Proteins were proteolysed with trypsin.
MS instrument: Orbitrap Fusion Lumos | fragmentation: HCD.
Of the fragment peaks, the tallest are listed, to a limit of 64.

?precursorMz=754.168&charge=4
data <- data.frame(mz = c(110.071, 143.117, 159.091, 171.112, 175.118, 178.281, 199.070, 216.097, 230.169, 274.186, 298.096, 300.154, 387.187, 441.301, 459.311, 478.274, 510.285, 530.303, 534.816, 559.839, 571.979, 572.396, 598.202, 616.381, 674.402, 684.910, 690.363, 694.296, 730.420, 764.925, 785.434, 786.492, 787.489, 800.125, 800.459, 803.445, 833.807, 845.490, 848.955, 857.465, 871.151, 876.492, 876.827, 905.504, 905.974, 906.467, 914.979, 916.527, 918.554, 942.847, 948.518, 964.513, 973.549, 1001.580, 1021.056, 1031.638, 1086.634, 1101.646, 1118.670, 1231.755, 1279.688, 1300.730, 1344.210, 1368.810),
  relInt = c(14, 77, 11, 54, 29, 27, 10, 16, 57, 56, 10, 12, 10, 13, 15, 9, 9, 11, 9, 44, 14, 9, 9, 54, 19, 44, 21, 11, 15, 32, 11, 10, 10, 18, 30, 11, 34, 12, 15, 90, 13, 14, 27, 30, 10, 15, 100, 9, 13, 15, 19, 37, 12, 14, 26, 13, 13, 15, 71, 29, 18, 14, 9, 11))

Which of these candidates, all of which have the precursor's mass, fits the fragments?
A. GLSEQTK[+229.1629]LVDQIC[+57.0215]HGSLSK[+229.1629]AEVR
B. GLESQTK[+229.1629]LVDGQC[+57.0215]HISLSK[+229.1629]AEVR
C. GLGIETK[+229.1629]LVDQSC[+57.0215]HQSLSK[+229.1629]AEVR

Option B, GLESQTK[+229.1629]LVDGQC[+57.0215]HISLSK[+229.1629]AEVR. Matched b and y ions per candidate: 21 for A, 29 for B and 9 for C.

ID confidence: secure
Fragment annotation:
ion	m/z
H immonium	110.071
a2	143.117
b2	171.112
y1	175.118
int. SQ	216.097
tag ion	230.169
y2	274.186
int. C[+57.0215]H	298.096
b3	300.154
b4	387.187
int. TK[+229.1629]-H2O	441.301
int. TK[+229.1629]	459.311
b7-H2O 2+	478.274
y11 3+	510.285
b8-H2O 2+	534.816
y8 2+	559.839
y13 3+	571.979
int. TK[+229.1629]L	572.396
y9 2+	616.381
int. SQTK[+229.1629]	674.402
y10 2+	684.910
y11 2+	764.925
y17 3+	800.125
y17 3+ iso1	800.459
y18 3+	833.807
y13-NH3 2+	848.955
y13 2+	857.465
b20 3+	871.151
y19 3+	876.492
y19 3+ iso1	876.827
y20 3+	905.504
y14-H2O 2+	905.974
y14-NH3 2+	906.467
y14 2+	914.979
y6	918.554
y21 3+	948.518
y15 2+	964.513
b7	973.549
y16 2+	1021.056
y7	1031.638
b8	1086.634
y8-NH3	1101.646
y8	1118.670
y9	1231.755
b10	1300.730
y10	1368.810